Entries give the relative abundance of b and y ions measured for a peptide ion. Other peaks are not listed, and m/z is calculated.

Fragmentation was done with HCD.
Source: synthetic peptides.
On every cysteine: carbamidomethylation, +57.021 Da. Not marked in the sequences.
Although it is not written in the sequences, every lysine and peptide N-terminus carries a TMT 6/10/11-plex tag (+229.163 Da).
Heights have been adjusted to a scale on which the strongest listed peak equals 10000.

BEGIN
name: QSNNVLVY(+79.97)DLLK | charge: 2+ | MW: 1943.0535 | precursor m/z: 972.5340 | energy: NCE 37
质荷比	相对强度	归属
358.2288	4500	b1
376.2757	10000	y1
445.2608	1400	b2
489.3598	3101	y2
559.3038	1899	b3
602.4438	5601	y3
673.3467	5200	b4
717.4708	1400	y4
772.4151	5601	b5
885.4991	4099	b6
960.5005	1899	y5
984.5676	2800	b7
1059.5688	1200	y6
1172.6530	2000	y7
1227.5972	500	b8
1271.7213	500	y8
1342.6241	1600	b9
1385.7643	200	y9
1455.7083	600	b10
1499.8073	200	y10
1568.7922	600	b11
1586.8392	500	y11
END

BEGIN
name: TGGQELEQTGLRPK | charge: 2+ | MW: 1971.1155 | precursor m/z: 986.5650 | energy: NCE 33
质荷比	相对强度	归属
331.2179	5400	b1
376.2757	1700	y1
388.2393	2800	b2
445.2608	3401	b3
473.3285	10000	y2
573.3194	3601	b4
629.4296	1801	y3
702.3620	7700	b5
750.4044	8301	b12^2
799.5352	2800	y5
815.4460	3601	b6
821.4597	2300	y13^2
900.5828	2200	y6
944.4886	6899	b7
1028.6414	7998	y7
1072.5472	2700	b8
1157.6840	3501	y8
1270.7681	4900	y9
1399.8107	3201	y10
1499.8015	3899	b12
1641.9121	5098	y13
END

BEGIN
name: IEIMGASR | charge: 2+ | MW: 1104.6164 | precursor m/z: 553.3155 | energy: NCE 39
质荷比	相对强度	归属
175.1190	8999	y1
262.1510	1100	y2
333.1881	400	y3
343.2543	4800	b1
390.2096	2100	y4
472.2969	9902	b2
521.2501	2500	y5
585.3809	10000	b3
634.3341	5898	y6
716.4214	3899	b4
763.3767	7598	y7
773.4429	9702	b5
844.4800	5000	b6
END